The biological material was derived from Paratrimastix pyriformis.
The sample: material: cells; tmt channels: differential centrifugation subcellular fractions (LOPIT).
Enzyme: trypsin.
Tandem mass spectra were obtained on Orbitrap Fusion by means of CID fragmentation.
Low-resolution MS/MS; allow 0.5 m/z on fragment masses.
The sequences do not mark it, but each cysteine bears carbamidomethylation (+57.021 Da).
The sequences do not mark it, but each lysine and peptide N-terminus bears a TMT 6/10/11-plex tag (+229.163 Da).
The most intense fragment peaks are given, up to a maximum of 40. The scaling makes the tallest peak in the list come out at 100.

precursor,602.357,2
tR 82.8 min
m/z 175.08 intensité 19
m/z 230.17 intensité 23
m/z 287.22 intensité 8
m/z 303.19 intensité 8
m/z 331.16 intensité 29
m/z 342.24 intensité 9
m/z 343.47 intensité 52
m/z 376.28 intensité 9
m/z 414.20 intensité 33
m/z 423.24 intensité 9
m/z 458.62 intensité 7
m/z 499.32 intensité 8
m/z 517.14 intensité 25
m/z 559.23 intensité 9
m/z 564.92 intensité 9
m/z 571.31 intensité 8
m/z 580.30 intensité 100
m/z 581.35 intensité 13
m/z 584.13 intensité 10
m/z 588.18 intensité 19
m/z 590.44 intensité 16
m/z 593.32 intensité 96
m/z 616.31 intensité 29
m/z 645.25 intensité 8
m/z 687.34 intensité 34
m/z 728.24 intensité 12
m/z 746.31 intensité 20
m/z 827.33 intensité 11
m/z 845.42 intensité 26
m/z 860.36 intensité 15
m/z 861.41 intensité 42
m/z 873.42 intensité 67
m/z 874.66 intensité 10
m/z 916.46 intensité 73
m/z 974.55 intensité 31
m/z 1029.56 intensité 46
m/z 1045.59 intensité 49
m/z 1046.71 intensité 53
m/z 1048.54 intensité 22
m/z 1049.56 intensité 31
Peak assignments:
175.08,y1
559.23,y5
616.31,y6
687.34,y7
873.42,y8
331.16,b1
517.14,b2
588.18,b3
645.25,b4
746.31,b5
845.42,b6
916.46,b7
458.62,b7(2+)
1029.56,b8
342.24,y3-NH3
499.32,b2-H2O
728.24,b5-H2O
827.33,b6-H2O
303.19,a1
593.32,prec-H2O(2+)
Leading candidate: TWAGTVAIR
Match confidence: confident
Theoretical neutral mass: 1202.6974 Da; Cleavages seen: 8 of 8; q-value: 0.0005; Taxon: Paratrimastix pyriformis; Neutral mass: 1202.699 Da